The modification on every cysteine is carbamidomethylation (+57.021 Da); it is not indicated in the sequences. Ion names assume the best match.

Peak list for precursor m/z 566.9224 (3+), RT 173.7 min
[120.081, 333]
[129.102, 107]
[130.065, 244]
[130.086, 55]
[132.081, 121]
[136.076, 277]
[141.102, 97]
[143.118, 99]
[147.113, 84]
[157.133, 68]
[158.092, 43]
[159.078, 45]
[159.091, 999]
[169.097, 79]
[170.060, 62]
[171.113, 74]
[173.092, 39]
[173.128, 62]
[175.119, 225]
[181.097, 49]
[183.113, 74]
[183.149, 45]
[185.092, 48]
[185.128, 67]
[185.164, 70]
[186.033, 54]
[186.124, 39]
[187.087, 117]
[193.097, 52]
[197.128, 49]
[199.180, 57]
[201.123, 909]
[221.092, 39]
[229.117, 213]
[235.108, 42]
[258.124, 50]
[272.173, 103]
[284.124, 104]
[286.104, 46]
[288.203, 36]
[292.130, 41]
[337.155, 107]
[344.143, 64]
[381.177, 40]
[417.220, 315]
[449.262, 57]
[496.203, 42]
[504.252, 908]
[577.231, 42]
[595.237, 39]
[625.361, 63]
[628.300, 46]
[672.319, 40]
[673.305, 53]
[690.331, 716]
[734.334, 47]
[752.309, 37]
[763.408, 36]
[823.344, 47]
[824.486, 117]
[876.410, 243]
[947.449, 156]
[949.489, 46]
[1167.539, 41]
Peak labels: {"y1 +R": 175.119, "y4 +GNA": 417.220, "y5 +S": 504.252, "y6 +W": 690.331, "y7 +W": 876.410, "y8 +A": 947.449, "y10 +GY": 1167.539, "b2 +DL": 229.117, "b3 +D": 344.143, "b7": 752.309, "b8 +A": 823.344, "y1-NH3": 158.092, "y6-H2O": 672.319, "y6-NH3": 673.305, "y6-NH3^2": 337.155, "a2": 201.123, "internal TG": 159.078, "internal GY-CO": 193.097, "internal GY": 221.092, "internal YA": 235.108, "internal AW": 258.124, "internal GYA": 292.130, "imm Y": 136.076, "imm W": 159.091}
Matches: {"DLDSTGYAWWSGNAR": "confident"}
Chemical formula: C75H103N21O25
Bonds covered: 9 of 14
Order not shown by the fragments: D1-L2, S4-T5, G6-Y7, G12-A14

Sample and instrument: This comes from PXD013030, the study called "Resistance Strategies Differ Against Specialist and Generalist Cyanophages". Conditions of this sample: organism: Synechococcus; treatment: cyanophage infection. The digesting enzyme was trypsin. Measured on Q Exactive (HCD).